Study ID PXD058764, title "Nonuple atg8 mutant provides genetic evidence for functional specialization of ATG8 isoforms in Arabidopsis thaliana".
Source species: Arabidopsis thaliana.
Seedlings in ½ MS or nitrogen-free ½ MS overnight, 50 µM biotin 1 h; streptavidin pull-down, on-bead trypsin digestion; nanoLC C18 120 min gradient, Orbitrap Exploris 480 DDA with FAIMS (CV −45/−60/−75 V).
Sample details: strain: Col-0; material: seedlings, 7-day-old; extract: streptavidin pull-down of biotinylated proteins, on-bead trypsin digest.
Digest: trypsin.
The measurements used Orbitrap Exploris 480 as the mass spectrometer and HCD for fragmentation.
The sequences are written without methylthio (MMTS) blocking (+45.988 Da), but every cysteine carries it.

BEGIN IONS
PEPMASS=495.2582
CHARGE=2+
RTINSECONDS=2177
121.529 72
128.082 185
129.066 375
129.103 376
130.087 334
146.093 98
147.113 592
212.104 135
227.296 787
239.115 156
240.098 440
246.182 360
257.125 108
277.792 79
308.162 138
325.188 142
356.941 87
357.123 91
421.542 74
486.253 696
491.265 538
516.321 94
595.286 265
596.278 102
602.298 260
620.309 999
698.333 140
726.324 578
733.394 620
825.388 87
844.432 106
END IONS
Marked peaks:
mz,ion
147.113,y1 +K
246.182,y2 +V
491.265,y5 +GGM
620.309,y6 +E
733.394,y7 +I
257.125,b2 +QQ
129.103,y1-H2O
130.087,y1-NH3
602.298,y6-H2O
844.432,y8-NH3
239.115,b2-H2O
240.098,b2-NH3
595.286,b6-H2O
726.324,b7-H2O
825.388,b8-H2O
486.253,precursor-H2O++
Assignment: QQIEGGMVK
Match probability: 99%
Competing matches: none in contention
Monoisotopic mass: 988.5012 Da; Mass error: +0.7 ppm; Explained intensity: 71%; Bond coverage: 5 of 8; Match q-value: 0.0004; Measured neutral mass: 988.502 Da; Residues the ladder does not order: G5-M7